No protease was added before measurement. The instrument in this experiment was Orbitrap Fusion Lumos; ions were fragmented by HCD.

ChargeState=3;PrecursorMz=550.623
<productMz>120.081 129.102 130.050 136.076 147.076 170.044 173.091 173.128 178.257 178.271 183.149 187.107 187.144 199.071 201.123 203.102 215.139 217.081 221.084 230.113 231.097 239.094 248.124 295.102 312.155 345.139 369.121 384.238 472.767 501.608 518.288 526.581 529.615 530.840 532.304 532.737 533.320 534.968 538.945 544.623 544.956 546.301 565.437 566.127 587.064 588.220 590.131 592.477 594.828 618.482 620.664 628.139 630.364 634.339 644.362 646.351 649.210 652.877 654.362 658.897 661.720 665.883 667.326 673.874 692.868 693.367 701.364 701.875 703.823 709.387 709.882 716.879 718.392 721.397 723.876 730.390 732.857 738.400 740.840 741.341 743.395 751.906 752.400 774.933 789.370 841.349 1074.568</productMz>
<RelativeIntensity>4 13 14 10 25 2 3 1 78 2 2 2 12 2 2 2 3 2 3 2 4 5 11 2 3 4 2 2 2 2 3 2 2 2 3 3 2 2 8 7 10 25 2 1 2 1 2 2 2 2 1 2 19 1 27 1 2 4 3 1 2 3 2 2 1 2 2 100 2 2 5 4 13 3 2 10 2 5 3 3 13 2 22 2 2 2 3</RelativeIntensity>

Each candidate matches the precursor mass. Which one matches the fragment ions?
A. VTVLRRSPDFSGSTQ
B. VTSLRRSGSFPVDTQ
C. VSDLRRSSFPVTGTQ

Answer B: VTSLRRSGSFPVDTQ. How many b and y ions match? 5 for A, 9 for B and 5 for C.

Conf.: very strong, 99%
Peak identities:
m/z 147.076: y1+
m/z 248.124: y2+
m/z 201.123: b2+
m/z 472.767: b9++
m/z 546.301: b10++
m/z 594.828: b11++
m/z 644.362: b12++
m/z 701.875: b13++
m/z 752.400: b14++
m/z 130.050: y1-NH3+
m/z 230.113: y2-H2O+
m/z 231.097: y2-NH3+
m/z 345.139: y3-H2O+
m/z 1074.568: b10-NH3+
m/z 692.868: b13-H2O++
m/z 693.367: b13-NH3++
m/z 743.395: b14-H2O++
m/z 173.128: a2+
m/z 544.623: p-H2O+++
m/z 199.071: DT-H2O internal
m/z 217.081: DT internal
m/z 312.155: PVD internal
m/z 120.081: F immonium
m/z 544.956: p-H2O+++ M+1